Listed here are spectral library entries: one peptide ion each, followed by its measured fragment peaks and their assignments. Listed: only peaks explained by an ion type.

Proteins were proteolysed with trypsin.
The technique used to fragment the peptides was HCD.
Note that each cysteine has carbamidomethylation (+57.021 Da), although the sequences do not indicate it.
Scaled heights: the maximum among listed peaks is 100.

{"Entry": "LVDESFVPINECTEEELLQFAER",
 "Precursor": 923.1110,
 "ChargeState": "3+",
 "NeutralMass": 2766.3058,
 "mz_array": [120.081,175.119,185.165,304.159,375.199,454.231,522.265,650.325,673.317,691.332,763.408,790.399,876.491,989.461,1134.577,1263.626,1364.663],
 "intensity_array": [27.7,47.4,27.1,36.9,47.4,36.6,100.0,99.0,34.7,56.0,96.5,47.4,59.3,50.6,53.1,37.5,36.9],
 "ann": ["immonium F","y1","a2","y2","y3","int(PINE)","y4","y5","b6-H2O","b6","y6","b7","y7","y16^2+","y9","y10","y11"]}
Conf.: 99%

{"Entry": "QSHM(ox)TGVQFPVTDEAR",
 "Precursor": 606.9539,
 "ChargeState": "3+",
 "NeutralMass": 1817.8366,
 "mz_array": [120.081,169.133,175.119,197.128,200.138,201.123,228.134,246.155,335.148,375.198,394.201,434.191,443.201,591.271,690.338,739.313,757.326,787.393,867.369,868.358,885.386,934.460],
 "intensity_array": [42.0,13.0,11.8,8.3,6.0,6.1,25.9,7.8,9.9,11.0,24.4,8.5,6.8,45.5,17.3,6.0,17.5,100.0,6.3,7.1,14.5,19.0],
 "ann": ["immonium F","int(PV-CO)","y1","int(PV)","int(VQ-CO)","int(VT)","int(VQ)","y2","b3-H2O","y3","y7^2+","b8-H2O^2+","b8^2+","y5","y6","b7-H2O","b7","y7","b8-H2O","b8-NH3","b8","y8"]}
Conf.: 99%